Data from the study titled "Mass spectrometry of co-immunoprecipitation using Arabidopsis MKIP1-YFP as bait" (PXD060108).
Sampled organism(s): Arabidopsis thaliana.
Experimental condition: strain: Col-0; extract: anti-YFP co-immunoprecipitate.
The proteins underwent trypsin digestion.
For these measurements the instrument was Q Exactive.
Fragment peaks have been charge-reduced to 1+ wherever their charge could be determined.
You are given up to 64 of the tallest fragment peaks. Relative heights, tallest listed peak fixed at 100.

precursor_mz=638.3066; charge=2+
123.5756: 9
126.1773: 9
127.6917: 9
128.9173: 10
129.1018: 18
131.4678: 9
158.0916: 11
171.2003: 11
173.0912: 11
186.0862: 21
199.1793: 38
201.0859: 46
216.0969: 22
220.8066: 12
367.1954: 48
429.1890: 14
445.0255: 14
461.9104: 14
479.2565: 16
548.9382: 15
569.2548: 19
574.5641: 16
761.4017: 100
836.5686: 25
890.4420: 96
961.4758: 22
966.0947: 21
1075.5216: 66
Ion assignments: y(7) at 761.4017, y(8) at 890.4420, y(9) at 961.4758, y(10) at 1075.5216, b(2) at 201.0859, y(1)-H2O at 129.1018, a(2) at 173.0912, internal NA-CO at 158.0916, internal NA at 186.0862
Top hit: AENAEGEVESLK
Estimated confidence: 90%
Alternatives: none
Modifications: none
Chemical formula: C52H86N14O23
Matched intensity: 54%
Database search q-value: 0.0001
Neutral mass: 1274.599 Da
Order taken from the database: A1-E2, G6-K12